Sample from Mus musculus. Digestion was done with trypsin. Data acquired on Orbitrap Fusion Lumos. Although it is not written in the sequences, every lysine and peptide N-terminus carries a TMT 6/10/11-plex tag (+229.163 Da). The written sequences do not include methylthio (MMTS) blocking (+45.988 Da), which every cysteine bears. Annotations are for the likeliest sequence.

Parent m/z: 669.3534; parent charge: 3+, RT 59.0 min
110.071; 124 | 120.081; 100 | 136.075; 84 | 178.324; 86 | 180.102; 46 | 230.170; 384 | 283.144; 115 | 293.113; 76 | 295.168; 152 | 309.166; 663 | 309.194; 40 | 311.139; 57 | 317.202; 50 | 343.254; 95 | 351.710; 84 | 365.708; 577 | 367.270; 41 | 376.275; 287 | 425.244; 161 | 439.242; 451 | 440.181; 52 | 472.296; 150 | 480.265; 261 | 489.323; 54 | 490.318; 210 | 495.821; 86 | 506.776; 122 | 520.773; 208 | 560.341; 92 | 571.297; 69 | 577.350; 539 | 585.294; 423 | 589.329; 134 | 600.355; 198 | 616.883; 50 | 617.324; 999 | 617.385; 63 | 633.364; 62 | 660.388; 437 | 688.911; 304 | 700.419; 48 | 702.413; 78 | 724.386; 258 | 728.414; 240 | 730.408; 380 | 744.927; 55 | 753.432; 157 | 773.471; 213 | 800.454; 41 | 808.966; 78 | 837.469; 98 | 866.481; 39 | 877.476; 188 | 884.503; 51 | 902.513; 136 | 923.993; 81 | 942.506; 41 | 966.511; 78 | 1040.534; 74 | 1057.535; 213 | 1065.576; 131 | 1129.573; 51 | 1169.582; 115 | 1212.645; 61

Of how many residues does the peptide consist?
Residues: 12.

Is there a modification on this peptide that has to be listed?
Yes: deamidation on Q7 and oxidation on M9.

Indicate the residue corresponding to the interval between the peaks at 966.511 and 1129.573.
The residue mass of tyrosine (Y) is 163.063, which matches the gap of 163.062.

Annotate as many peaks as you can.
376.275 is y1, 490.318 is y2, 577.350 is y3, 724.386 is y4, 837.469 is y5, 966.511 is y6, 1129.573 is y7, 317.202 is b1, 480.265 is b2, 617.324 is b3, 309.166 is b3++, 730.408 is b4, 365.708 is b4++, 877.476 is b5, 439.242 is b5++, 1040.534 is b6, 520.773 is b6++, 1169.582 is b7, 585.294 is b7++, 660.388 is y4-CH4SO, 773.471 is y5-CH4SO, 902.513 is y6-CH4SO, 1065.576 is y7-CH4SO, 1212.645 is y8-CH4SO, 589.329 is a3, 702.413 is a4, 283.144 is internal FY-CO, 293.113 is internal YQ[Deamidated], 311.139 is internal FY, 440.181 is internal FYQ[Deamidated], 110.071 is H immonium, 120.081 is F immonium, 136.075 is Y immonium, 230.170 is tag ion

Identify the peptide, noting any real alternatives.
SYHIFYQ[Deamidated]IM[Oxidation]SNK [firm, 99%]

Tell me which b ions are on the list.
b1, b2, b3, b4, b5, b6 and b7.

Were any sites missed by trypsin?
Missed cleavages: none.